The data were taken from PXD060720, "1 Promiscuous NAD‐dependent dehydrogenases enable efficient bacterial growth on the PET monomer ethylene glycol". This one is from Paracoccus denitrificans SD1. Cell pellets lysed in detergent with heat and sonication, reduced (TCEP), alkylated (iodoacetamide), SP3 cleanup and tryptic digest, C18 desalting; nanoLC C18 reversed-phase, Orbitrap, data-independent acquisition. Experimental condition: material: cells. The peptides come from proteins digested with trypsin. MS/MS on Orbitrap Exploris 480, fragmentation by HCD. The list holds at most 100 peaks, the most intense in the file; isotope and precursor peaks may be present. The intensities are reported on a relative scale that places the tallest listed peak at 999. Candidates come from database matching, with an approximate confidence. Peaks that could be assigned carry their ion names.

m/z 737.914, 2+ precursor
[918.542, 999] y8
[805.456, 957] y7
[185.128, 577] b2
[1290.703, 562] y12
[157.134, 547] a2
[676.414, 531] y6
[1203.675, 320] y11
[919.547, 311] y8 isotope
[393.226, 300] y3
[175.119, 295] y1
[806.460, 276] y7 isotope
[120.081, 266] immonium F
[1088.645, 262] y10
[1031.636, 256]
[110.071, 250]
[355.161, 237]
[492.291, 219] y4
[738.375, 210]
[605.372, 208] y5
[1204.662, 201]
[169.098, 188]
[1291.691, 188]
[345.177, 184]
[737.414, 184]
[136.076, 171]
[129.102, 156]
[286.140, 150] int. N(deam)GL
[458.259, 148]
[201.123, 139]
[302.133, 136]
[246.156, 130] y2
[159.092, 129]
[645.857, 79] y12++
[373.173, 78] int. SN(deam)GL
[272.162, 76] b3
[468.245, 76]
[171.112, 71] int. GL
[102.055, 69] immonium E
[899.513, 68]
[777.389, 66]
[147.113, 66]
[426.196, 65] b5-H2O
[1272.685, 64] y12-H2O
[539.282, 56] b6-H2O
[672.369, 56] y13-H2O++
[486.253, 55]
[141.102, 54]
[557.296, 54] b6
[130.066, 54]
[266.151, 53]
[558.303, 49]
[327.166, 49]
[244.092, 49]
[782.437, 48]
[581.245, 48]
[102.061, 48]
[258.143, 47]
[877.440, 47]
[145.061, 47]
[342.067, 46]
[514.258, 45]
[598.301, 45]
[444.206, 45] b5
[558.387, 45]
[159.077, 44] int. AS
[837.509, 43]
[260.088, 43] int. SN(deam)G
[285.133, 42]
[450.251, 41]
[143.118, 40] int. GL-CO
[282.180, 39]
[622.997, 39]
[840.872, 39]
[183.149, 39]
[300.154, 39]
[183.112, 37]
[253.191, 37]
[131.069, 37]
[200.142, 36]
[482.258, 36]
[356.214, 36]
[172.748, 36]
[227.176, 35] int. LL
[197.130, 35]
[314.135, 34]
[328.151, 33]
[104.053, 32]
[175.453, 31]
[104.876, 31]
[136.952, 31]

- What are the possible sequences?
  {"LASN(deam)GLLEALVFAR": 0.99}